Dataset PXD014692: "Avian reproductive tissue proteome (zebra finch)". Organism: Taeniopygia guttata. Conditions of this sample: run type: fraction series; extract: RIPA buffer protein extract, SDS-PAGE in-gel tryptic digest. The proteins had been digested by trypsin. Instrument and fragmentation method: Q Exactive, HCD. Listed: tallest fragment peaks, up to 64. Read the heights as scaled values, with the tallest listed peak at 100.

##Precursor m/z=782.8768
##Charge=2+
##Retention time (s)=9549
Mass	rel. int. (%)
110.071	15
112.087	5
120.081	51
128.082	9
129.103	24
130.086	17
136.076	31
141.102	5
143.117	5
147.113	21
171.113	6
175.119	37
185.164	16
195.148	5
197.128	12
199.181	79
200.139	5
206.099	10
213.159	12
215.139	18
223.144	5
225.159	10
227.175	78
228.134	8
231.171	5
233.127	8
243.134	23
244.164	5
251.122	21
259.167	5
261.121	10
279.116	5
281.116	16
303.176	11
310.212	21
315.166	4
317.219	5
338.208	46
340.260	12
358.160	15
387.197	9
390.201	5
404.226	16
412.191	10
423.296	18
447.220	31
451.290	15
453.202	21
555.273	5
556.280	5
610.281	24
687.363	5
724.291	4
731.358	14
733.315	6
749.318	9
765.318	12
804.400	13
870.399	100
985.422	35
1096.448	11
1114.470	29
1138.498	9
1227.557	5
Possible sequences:
1. (pyro)-QLIIEDPYYGNEK (0.99)
Mods: cyclisation to pyroglutamate on the N-terminus; Chemical formula: C72H105N15O24; Theoretical neutral mass: 1563.7457 Da; Precursor error: -4.2 ppm; Backbone bonds with an ion: 8 of 12; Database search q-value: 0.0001; Source protein: Low molecular weight phosphotyrosine protein phosphatase (ACP1, A0A674H2C2); Location: 234-246; Precursor neutral mass: 1563.739 Da
Fragment ions: 129.103 (y1-H2O), 130.086 (y1-NH3), 136.076 (imm(Y)), 147.113 (y1), 197.128 (a2), 310.212 (a3), 338.208 (b3), 340.260 (int(LII)), 358.160 (int(IED)), 390.201 (y3), 423.296 (a4), 447.220 (y4), 451.290 (b4), 610.281 (y5), 724.291 (int(PYYGNE)), 870.399 (y7), 985.422 (y8), 1096.448 (y9-H2O), 1114.470 (y9), 1227.557 (y10)